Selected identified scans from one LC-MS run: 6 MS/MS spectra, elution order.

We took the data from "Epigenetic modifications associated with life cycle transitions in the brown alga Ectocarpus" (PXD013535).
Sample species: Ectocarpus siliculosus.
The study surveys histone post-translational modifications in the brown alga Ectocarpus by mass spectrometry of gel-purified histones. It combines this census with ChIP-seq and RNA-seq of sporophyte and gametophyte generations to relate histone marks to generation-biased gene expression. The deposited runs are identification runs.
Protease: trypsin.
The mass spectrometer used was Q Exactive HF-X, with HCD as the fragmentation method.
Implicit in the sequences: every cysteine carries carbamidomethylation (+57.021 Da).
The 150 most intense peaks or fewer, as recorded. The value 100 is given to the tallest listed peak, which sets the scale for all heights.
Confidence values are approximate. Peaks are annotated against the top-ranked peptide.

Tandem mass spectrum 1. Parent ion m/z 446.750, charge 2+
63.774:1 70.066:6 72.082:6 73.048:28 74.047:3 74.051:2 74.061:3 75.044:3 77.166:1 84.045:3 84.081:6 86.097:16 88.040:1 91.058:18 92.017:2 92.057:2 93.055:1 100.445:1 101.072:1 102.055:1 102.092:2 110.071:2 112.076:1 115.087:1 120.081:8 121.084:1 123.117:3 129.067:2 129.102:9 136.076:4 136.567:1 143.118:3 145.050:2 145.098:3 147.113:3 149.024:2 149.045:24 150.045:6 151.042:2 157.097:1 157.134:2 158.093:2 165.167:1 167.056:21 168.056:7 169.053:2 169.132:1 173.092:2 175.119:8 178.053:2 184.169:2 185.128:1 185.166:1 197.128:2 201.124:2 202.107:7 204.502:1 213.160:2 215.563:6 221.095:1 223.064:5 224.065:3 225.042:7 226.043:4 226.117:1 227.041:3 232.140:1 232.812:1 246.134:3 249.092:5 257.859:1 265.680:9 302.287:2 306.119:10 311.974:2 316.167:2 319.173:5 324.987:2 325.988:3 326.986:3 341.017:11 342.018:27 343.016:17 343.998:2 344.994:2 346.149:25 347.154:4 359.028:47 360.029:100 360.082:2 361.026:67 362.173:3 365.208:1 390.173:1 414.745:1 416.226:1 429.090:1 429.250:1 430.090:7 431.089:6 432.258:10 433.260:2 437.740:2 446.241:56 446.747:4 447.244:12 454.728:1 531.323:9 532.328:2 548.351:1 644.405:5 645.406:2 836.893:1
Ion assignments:
72.08  V immonium
74.06  T immonium
86.10  L/I immonium
158.09  y1-17
175.12  y1
221.10  a2
232.14  y2
249.09  b2
319.17  y3
362.17  b3
432.26  y4
433.26  y4 M+1
437.74  p-18(2+)
446.75  p(2+)
531.32  y5
532.33  y5 M+1
644.41  y6
645.41  y6 M+1
Candidate sequences:
1. M(ox)TLVLSGR | 0.90

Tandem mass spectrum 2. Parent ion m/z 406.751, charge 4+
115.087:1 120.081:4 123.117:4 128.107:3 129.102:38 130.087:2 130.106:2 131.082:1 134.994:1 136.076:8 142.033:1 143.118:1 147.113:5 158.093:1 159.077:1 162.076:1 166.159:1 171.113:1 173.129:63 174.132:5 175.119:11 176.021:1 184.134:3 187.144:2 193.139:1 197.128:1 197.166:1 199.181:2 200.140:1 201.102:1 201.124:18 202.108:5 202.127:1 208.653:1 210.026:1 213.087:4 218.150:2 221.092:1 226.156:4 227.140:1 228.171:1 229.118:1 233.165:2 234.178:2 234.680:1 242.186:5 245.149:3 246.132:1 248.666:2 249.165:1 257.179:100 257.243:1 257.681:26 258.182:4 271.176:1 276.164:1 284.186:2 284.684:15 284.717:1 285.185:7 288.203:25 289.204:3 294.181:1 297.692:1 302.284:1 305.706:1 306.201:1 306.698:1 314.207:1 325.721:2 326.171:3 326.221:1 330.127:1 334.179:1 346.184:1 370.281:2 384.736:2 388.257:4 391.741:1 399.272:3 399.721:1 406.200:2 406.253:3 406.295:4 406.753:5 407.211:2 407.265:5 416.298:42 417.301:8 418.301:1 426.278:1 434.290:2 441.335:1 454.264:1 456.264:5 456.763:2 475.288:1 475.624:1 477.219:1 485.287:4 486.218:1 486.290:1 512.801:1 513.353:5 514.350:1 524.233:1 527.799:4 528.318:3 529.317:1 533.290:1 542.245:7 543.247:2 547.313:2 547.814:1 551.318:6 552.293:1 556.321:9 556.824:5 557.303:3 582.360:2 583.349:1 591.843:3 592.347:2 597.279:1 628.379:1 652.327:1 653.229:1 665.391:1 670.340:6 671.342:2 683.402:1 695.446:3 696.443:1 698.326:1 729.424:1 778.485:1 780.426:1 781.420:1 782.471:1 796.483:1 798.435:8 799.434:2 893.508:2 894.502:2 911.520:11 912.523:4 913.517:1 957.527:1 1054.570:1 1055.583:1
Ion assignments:
158.09  y1-17
173.13  a2
174.13  a2 M+1
175.12  y1
200.14  y3-17(2+)
201.12  b2
202.13  b2 M+1
208.65  y3(2+)
213.09  PD internal
226.16  KP internal
229.12  DL internal
242.19  LK internal
248.67  y4-17(2+)
249.17  y4-17(2+) M+1
257.18  y4(2+)
257.68  y4(2+) M+1
258.18  y4(2+) M+2
271.18  y2-17
288.20  y2
289.20  y2 M+1
314.21  b3
326.17  PDL internal
370.28  LKK internal
391.74  b7(2+)
399.27  y3-17
406.75  p(4+)
416.30  y3
417.30  y3 M+1
418.30  y3 M+2
454.26  KPDL internal
475.29  y12(3+)
475.62  y12(3+) M+1
513.35  y4
527.80  y9(2+)
542.25  PDLTD internal
543.25  PDLTD internal M+1
547.31  b10-18(2+)
547.81  b10-18(2+) M+1
556.32  b10(2+)
556.82  b10(2+) M+1
591.84  y10(2+)
592.35  y10(2+) M+1
628.38  y5
729.42  y6
782.47  b7
957.53  y8
Candidate sequences:
1. SILKKPDLTDPKLR | 0.99

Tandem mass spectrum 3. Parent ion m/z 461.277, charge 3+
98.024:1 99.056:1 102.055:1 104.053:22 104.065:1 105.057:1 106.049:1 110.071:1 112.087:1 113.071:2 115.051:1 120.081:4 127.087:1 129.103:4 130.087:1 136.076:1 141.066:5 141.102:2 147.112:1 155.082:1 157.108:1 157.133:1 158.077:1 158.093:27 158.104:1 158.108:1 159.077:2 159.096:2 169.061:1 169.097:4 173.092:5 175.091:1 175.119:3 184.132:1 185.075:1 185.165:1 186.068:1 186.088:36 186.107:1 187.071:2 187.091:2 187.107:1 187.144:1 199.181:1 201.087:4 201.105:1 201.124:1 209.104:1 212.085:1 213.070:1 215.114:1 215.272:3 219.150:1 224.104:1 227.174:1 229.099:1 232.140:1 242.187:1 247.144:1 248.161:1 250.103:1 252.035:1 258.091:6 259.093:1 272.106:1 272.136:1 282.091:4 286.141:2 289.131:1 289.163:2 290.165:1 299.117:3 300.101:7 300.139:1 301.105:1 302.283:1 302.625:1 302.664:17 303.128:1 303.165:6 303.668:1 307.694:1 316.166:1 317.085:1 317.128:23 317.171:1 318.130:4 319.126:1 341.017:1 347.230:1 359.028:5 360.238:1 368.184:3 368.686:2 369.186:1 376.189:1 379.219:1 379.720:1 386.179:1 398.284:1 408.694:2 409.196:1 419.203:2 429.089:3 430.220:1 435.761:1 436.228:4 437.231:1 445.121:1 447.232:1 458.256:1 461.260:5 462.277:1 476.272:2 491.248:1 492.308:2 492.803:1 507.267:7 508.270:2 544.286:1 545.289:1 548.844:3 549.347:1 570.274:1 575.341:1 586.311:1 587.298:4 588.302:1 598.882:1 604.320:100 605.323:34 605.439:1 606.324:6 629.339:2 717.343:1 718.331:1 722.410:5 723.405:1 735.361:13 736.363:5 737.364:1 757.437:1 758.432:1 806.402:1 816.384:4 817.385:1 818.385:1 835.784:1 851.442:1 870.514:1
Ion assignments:
112.09  R-17 immonium
157.11  y1-18
158.09  y1-17
159.08  a2
169.06  b2-18
175.12  y1
187.07  b2
215.11  y2-17
232.14  y2
286.14  b3
360.24  y3
379.22  y7(2+)
379.72  y7(2+) M+1
435.76  y8(2+)
492.31  y9(2+)
548.84  y10(2+)
549.35  y10(2+) M+1
629.34  y6
757.44  y7
870.51  y8
Candidate sequences:
1. DAVLILKGPDKGR | 0.90
Another precursor seems to contribute: NAMPAFGGR (2+, m/z 460.72): b2 186.09, y3 289.16, b3 317.13, y4 436.23, y5 507.27, y6 604.32, y7 735.36, y8 806.40

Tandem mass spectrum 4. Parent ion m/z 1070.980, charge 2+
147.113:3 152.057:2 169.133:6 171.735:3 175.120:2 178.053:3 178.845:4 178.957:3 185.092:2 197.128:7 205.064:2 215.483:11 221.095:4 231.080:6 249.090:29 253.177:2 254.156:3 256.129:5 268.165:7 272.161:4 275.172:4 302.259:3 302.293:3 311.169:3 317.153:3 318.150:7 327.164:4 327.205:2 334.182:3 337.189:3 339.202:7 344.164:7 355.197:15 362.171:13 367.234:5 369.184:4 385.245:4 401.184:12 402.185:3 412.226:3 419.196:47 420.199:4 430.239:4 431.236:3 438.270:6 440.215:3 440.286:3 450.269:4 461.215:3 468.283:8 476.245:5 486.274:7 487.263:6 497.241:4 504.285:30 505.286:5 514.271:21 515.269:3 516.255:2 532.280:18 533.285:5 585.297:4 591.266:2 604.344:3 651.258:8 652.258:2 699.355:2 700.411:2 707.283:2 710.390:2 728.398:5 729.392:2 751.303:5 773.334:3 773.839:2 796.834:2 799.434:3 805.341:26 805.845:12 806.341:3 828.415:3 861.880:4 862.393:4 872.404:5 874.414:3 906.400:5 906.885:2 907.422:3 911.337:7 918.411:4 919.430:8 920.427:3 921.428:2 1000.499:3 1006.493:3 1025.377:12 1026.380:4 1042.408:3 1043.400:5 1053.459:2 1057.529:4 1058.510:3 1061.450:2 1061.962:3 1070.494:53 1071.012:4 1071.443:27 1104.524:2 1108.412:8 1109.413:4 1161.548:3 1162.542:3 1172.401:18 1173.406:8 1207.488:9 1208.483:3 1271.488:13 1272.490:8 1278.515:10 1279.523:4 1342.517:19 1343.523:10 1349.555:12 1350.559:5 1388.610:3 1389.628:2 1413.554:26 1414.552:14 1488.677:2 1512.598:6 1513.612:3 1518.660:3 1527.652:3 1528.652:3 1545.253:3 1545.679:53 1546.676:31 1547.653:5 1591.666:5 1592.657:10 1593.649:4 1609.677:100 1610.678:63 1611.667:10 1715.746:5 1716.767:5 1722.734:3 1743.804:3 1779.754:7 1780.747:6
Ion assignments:
147.11  y1
169.13  PV-28 internal
185.09  b2-64
197.13  PV internal
221.10  a2
231.08  b2-18
249.09  b2
268.17  GLP internal
272.16  TLG internal
275.17  y3
318.15  AVM(ox) internal
334.18  a3
339.20  PVAA internal
344.16  b3-18
355.20  b4-64
362.17  b3
367.23  GLPV internal
385.25  TLGL internal
401.18  b4-18
402.19  b4-18 M+1
419.20  b4
420.20  b4 M+1
438.27  PVAAV internal
468.28  b5-64
476.25  y5
504.29  a5
505.29  a5 M+1
514.27  b5-18
532.28  b5
533.29  b5 M+1
707.28  y13(2+)
710.39  b7-18
728.40  b7
751.30  y7
796.83  y15-17(2+)
799.43  b8
805.34  y15(2+)
805.85  y15(2+) M+1
806.34  y15(2+) M+2
861.88  y16(2+)
911.34  y8
1025.38  y9
1026.38  y9 M+1
1108.41  y10-64
1109.41  y10-64 M+1
1172.40  y10
1173.41  y10 M+1
1207.49  y11-64
1208.48  y11-64 M+1
1271.49  y11
1272.49  y11 M+1
1278.52  y12-64
1279.52  y12-64 M+1
1342.52  y12
1343.52  y12 M+1
1349.56  y13-64
1350.56  y13-64 M+1
1413.55  y13
1414.55  y13 M+1
1545.68  y15-64
1546.68  y15-64 M+1
1591.67  y15-18
1592.66  y15-17
1593.65  y15-17 M+1
1609.68  y15
1610.68  y15 M+1
1715.75  b16-64
1779.75  b16
1780.75  b16 M+1
Candidate sequences:
1. M(ox)TLGLPVAAVM(ox)NCCDNSGAK | 0.99

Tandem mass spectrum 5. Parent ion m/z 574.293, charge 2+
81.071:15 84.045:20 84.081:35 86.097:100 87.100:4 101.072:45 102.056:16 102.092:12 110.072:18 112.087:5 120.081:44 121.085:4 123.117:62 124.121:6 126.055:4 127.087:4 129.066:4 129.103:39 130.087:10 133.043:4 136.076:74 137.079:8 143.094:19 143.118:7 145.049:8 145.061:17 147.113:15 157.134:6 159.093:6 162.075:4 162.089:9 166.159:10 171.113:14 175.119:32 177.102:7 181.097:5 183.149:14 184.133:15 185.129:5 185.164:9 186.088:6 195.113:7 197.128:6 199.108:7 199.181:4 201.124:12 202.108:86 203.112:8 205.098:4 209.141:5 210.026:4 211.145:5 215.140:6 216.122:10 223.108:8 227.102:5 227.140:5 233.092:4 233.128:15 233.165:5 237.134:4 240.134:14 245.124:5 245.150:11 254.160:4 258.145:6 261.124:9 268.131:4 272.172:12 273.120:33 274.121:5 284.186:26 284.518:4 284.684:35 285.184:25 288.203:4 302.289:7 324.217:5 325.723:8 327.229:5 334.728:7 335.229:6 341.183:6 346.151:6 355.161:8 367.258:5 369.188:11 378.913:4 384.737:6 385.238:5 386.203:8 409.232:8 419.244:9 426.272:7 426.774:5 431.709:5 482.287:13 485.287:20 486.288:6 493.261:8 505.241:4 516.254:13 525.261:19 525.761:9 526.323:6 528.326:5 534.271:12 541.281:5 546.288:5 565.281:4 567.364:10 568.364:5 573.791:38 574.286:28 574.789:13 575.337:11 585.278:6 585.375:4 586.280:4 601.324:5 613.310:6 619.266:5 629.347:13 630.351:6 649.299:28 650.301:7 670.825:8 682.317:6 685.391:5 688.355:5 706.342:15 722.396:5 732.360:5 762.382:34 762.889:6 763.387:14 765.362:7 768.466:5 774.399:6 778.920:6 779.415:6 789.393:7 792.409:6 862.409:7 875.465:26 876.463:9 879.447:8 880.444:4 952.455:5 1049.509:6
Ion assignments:
84.05  Q-17 immonium
86.10  L/I immonium
87.10  L/I immonium M+1
101.07  Q immonium
112.09  R-17 immonium
145.06  b2
175.12  y1
245.12  a3
273.12  b3
274.12  b3 M+1
288.20  y2
386.20  b4
419.24  y3
493.26  y8-18(2+)
534.27  y4
649.30  y5
650.30  y5 M+1
762.38  y6
763.39  y6 M+1
875.47  y7
876.46  y7 M+1
Candidate sequences:
1. SGQLLDDMLR | 0.99

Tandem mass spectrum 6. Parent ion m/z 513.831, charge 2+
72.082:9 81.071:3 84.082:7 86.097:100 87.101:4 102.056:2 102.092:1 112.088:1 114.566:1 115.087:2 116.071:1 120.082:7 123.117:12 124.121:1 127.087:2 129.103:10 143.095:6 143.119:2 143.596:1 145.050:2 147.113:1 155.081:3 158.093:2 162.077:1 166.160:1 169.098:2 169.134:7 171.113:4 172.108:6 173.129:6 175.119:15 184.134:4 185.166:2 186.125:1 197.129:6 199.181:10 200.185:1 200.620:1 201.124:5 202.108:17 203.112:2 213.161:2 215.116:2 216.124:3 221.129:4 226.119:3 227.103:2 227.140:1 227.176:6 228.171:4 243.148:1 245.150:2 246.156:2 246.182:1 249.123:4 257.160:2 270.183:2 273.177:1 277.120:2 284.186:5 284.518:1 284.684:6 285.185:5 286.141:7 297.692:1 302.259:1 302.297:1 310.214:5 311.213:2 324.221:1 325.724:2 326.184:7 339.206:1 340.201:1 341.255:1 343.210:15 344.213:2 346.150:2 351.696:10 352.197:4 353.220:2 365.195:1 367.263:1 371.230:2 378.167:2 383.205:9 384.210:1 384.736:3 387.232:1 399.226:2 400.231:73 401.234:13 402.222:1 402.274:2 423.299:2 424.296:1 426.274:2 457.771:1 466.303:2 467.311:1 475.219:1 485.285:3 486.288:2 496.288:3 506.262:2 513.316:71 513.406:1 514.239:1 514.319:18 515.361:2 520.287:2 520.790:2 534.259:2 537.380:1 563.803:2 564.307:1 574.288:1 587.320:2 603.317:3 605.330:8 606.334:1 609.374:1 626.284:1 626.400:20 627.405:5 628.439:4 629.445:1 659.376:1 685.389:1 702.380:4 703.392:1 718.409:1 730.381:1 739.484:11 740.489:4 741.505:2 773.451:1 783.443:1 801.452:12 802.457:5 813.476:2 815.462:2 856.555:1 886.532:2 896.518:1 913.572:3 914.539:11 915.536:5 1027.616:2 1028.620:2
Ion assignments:
72.08  V immonium
84.08  K-17 immonium
86.10  L/I immonium
87.10  L/I immonium M+1
129.10  y1-18
143.12  a2
147.11  y1
171.11  b2
228.17  y2-18
246.18  y2
270.18  IGV internal
286.14  b3
371.23  a4
399.23  b4
402.27  y4
628.44  y6
629.45  y6 M+1
856.56  y8
913.57  y9
Candidate sequences:
1. LGDIIIGVVK | 0.99